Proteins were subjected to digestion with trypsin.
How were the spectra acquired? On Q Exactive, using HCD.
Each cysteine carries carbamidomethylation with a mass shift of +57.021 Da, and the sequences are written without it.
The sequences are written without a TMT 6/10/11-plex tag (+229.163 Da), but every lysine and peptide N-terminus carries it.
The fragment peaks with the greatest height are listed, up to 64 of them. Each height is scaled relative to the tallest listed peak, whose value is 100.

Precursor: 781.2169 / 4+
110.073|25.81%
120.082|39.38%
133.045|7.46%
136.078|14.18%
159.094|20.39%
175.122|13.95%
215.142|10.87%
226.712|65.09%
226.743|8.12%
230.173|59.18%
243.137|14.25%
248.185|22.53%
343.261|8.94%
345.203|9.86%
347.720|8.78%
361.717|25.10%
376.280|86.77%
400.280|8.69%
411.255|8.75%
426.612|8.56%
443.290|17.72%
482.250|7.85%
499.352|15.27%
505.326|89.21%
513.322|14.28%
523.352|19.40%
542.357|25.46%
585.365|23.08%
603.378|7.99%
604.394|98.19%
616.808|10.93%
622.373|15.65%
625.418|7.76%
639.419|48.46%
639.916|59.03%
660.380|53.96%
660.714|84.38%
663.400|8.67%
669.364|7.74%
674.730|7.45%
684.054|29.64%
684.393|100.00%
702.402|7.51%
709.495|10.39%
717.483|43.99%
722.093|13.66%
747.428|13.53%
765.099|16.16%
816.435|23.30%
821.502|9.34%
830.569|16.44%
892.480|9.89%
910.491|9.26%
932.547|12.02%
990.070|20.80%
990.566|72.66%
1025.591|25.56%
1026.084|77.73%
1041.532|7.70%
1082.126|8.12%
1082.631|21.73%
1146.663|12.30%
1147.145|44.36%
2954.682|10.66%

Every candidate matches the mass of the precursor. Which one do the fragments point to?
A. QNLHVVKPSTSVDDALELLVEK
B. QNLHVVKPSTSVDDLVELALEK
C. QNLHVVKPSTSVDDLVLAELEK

Which one? A, QNLHVVKPSTSVDDALELLVEK. Per candidate, the matched b and y ions number 18 for A, 11 for B and 12 for C.

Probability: 99%
Fragment assignments: {"y3": 604.394, "y2": 505.326, "y1": 376.280, "b14(3+) isotope": 660.714, "tag ion": 230.173, "b7(2+) isotope": 639.916, "b14(3+)": 660.380, "b7(2+)": 639.419, "y4": 717.483, "b15(3+)": 684.054, "imm. H": 110.073, "b15(2+)": 1025.591, "internal-KPS": 542.357, "b4(2+)": 361.717, "b3": 585.365, "b14(2+)": 990.070, "y5": 830.569, "b17(2+)": 1146.663, "b13(2+)": 932.547, "b5": 821.502, "b5(2+)": 411.255, "y20(4+)": 663.400, "b7(3+)": 426.612, "b16(2+)": 1082.126}